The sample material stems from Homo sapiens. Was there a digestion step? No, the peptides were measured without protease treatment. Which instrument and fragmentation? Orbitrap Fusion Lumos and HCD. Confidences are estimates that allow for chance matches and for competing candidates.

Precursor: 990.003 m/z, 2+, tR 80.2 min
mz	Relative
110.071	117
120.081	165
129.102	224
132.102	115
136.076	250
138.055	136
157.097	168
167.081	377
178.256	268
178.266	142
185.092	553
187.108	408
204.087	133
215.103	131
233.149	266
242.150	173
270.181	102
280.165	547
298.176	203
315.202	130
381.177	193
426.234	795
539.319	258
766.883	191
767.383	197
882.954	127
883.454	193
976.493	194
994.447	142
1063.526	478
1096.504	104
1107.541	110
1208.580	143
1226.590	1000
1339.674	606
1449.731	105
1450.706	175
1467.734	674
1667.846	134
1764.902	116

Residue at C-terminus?
That is leucine or isoleucine (L/I).

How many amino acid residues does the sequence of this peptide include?
Peptide length = 17 residues.

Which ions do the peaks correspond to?
mz,ion
132.102,y1
136.076,immonium Y
157.097,int(PS-CO)
167.081,int(PS-H2O)
185.092,int(PS)
187.108,a2
215.103,b2
233.149,y2
242.150,int(IQ)
280.165,int(PSI-H2O)
298.176,int(PSI)
381.177,b4-H2O
426.234,int(PSIQ)
539.319,int(PSIQI)
882.954,y15 2+
883.454,y15 2+ M+1
976.493,y8
1063.526,y9
1208.580,y10-H2O
1226.590,y10
1339.674,y11
1449.731,y12-H2O
1450.706,y12-NH3
1467.734,y12
1667.846,y14
1764.902,y15

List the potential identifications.
1. DVPSIQIYSSRELEETL | 99%

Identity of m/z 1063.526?
Ion y9 is the peak at m/z 1063.526: the last 9 residues (SSRELEETL), charge 1+.

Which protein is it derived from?
CLIP-associating protein 2 (CLASP2, O75122), residues 76 to 92.